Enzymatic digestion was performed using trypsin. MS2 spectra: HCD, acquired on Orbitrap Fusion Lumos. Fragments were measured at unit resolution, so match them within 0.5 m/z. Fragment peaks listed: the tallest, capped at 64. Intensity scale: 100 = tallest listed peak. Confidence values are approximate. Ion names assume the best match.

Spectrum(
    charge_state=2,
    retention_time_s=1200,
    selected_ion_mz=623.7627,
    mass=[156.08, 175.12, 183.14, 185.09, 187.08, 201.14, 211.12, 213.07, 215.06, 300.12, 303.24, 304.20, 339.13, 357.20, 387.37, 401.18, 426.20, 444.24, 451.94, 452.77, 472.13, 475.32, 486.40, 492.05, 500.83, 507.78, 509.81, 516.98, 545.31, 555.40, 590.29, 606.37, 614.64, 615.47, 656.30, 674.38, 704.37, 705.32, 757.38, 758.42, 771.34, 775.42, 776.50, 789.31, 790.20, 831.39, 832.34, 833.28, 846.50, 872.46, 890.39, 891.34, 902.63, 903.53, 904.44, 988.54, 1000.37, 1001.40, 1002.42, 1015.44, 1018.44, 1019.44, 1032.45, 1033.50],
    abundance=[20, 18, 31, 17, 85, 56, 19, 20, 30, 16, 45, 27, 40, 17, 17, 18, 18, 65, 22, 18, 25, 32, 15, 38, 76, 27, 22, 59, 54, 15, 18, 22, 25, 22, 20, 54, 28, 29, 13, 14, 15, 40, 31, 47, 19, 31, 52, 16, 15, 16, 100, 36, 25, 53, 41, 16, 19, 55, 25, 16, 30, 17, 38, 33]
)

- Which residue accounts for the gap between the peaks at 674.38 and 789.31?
  For a gap of 114.93, the match is aspartate (D), with residue mass 115.03.

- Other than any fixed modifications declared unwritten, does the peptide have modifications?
  No reportable modification.

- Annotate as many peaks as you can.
  m/z 156.08: y1
m/z 213.07: y2
m/z 300.12: y3
m/z 444.24: y5
m/z 545.31: y6
m/z 674.38: y7
m/z 789.31: y8
m/z 890.39: y9
m/z 1018.44: y10
m/z 509.81: y10++
m/z 357.20: b3
m/z 426.20: y5-H2O
m/z 656.30: y7-H2O
m/z 771.34: y8-H2O
m/z 211.12: b2-H2O
m/z 339.13: b3-H2O
m/z 201.14: a2
m/z 790.20: y8 isotope
m/z 891.34: y9 isotope
m/z 1019.44: y10 isotope

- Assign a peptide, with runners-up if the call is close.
  EVQTDETGSSGH (99%)

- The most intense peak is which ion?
  Peak at m/z 890.39, assigned y9: the last 9 residues (TDETGSSGH), charge 1+.

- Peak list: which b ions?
  b3.